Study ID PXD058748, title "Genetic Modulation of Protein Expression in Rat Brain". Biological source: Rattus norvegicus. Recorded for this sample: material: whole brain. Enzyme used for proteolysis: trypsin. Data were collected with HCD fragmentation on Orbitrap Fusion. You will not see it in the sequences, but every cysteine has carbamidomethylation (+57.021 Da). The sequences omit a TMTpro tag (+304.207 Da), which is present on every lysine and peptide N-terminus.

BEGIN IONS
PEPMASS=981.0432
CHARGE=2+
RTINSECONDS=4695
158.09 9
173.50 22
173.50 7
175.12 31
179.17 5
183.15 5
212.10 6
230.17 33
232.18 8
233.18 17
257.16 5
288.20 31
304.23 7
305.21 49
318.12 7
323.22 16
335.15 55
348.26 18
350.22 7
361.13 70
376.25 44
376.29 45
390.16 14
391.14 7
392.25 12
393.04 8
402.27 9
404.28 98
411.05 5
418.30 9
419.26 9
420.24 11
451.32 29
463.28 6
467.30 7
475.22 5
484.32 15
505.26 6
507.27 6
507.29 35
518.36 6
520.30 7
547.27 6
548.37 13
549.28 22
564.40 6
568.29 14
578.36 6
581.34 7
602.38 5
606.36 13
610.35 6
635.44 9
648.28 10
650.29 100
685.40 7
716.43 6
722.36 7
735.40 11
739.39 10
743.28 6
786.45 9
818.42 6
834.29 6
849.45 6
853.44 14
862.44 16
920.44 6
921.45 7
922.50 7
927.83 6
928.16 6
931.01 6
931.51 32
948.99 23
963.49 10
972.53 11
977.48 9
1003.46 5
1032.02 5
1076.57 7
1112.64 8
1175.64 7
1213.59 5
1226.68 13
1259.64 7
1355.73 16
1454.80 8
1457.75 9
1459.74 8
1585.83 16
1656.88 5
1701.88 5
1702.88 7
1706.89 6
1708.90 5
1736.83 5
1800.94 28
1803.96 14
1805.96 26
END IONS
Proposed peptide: AMVENGGLVTSNPLRV
Confidence: almost certain
Modified residues: only the fixed ones
Error: -0.9 ppm
Bond coverage: 11 of 15
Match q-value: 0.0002
Source protein: Very long-chain specific acyl-CoA dehydrogenase, mitochondrial (Acadvl, P45953)
Neutral mass: 1960.072 Da
What each peak is: 257.16 [y2-NH3], 305.21 [intact tag], 348.26 [a1], 376.25 [b1], 467.30 [y4-NH3], 484.32 [y4], 507.29 [b2], 578.36 [a3], 581.34 [y5-NH3], 606.36 [b3], 685.40 [y6], 735.40 [b4], 786.45 [y7], 849.45 [b5], 922.50 [b15 2+], 963.49 [b7], 972.53 [precursor-NH3 2+], 1076.57 [b8], 1112.64 [y11], 1175.64 [b9], 1226.68 [y12], 1355.73 [y13], 1454.80 [y14], 1459.74 [b12-H2O], 1585.83 [y15]